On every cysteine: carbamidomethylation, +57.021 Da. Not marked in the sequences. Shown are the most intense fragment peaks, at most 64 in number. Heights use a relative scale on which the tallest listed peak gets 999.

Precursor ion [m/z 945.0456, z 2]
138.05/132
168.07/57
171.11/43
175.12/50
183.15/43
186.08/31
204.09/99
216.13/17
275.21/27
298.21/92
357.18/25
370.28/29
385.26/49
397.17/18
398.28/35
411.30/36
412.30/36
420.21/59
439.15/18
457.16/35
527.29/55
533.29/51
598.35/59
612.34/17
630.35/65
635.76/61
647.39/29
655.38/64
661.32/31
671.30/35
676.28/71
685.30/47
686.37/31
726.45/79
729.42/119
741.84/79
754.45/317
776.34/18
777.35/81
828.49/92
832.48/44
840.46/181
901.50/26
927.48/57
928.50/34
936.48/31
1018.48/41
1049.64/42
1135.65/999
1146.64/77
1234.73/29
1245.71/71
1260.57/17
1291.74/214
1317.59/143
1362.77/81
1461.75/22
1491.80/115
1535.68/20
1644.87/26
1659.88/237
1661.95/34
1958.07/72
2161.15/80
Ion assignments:
ion	m/z
y1 +R	175.12
y3 +PI	385.26
y6 +TAE	686.37
y8 +PG	840.46
y11 +PVV	1135.65
y12 +V	1234.73
y13 +G	1291.74
y14 +A	1362.77
y15 +E	1491.80
y17 +AV	1661.95
b4	398.28
b6 +EA	598.35
b7 +G	655.38
b8 +V	754.45
b11 +PVV	1049.64
y17-NH3	1644.87
a4	370.28
a8	726.45
internal-VA	171.11
internal-VEAG	357.18
Best candidate: KVAVEAGVPVVPGTAEPIR
Estimated confidence: 0.99
PTMs: none
Formula: C85H145N23O25
Theoretical neutral mass: 1888.0782 Da
Explained intensity: 50%
Organism: Nematostella vectensis
Measured neutral mass: 1888.077 Da
Stretches of unproven order: K1-V2, A3-V4, P9-V11, P12-G13, T14-E16, P17-I18

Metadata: Taxon: Nematostella vectensis. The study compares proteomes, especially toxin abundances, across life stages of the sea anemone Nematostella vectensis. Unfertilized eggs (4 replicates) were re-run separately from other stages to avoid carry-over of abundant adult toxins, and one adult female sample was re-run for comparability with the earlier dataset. Digestion protease: trypsin. The experiment used Q Exactive as its mass spectrometer. Fragment m/z values are singly charged equivalents where a charge could be assigned, and as recorded otherwise.